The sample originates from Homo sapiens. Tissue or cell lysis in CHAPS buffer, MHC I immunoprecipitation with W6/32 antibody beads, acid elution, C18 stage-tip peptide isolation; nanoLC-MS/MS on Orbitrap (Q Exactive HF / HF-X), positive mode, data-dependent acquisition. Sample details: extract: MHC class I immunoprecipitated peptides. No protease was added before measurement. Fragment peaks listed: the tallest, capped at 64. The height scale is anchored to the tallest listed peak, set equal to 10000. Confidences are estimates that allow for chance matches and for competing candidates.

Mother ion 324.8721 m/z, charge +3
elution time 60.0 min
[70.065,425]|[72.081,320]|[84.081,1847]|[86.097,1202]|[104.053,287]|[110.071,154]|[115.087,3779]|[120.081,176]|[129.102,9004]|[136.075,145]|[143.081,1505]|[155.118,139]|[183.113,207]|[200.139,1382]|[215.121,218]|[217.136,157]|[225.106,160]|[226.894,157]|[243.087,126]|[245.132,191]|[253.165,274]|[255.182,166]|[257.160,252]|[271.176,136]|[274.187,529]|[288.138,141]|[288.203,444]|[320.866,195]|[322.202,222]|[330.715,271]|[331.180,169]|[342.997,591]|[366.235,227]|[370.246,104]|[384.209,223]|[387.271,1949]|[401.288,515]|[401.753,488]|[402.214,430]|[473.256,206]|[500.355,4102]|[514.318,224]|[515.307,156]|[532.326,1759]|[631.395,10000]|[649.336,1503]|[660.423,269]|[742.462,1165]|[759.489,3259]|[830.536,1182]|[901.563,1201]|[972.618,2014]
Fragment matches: immonium V = 72.081 | immonium K-NH3 = 84.081 | immonium L/I = 86.097 | immonium M = 104.053 | a2 = 115.087 | b2 = 143.081 | AK internal = 200.139 | ML-CO internal = 217.136 | ML internal = 245.132 | y2-NH3 = 257.160 | AAK internal = 271.176 | y2 = 274.187 | AKM internal = 331.180 | y3-NH3 = 370.246 | y3 = 387.271 | AAKM internal = 402.214 | b5 = 473.256 | y4 = 500.355 | MLLR internal = 514.318 | y5 = 631.395 | y6-NH3 = 742.462 | y6 = 759.489 | y8 = 901.563
Candidates:
* AAAKMLLRV (prob. 99%)
Modified residues: none
Mass error: -0.6 ppm
Explained intensity: 61%
Bond coverage: 7 of 8
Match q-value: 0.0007
Taxon: Homo sapiens
Observed mass: 971.594 Da
Residues whose order the peaks leave open: R8-V9